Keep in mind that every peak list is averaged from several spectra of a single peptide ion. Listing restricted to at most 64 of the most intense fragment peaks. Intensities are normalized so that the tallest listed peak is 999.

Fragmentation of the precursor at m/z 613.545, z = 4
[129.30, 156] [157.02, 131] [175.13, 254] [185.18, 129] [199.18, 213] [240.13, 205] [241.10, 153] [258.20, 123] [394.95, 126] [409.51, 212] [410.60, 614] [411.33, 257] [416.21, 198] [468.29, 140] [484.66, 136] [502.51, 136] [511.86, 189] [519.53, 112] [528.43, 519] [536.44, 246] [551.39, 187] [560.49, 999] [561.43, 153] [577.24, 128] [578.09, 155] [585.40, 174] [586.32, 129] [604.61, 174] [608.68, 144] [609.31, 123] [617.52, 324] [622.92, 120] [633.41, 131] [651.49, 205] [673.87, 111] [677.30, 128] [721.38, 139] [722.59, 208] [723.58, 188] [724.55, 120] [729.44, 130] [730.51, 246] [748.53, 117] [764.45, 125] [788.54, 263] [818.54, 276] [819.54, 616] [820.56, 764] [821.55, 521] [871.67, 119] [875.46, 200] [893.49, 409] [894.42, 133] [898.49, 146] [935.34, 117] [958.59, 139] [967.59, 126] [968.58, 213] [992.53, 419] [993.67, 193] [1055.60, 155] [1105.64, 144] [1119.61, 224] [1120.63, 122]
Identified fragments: 175.13 -> y1, 394.95 -> y6²⁺, 416.21 -> b3, 468.29 -> y7²⁺, 511.86 -> y8²⁺, 536.44 -> y4, 560.49 -> y9²⁺, 617.52 -> y10²⁺, 633.41 -> y5-H2O, 651.49 -> y5, 677.30 -> b5, 730.51 -> y12²⁺, 764.45 -> b6, 788.54 -> y6, 875.46 -> b7-H2O, 893.49 -> b7, 894.42 -> b7+i, 958.59 -> b16²⁺, 992.53 -> b8, 993.67 -> b8+i, 1105.64 -> b9, 1119.61 -> y9, 1120.63 -> y9+i
Match: MFHFNSEVLLNPSM[Oxidation]HDTLFR (99%)
Molecular formula: C110H163N29O31S2
Theoretical neutral mass: 2450.1511 Da
Intensity explained: 39%
Bonds covered: 14 of 19

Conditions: The biological material was derived from Zea mays. How were the ions fragmented? By HCD. Fragment m/z values are accurate only to about 0.5.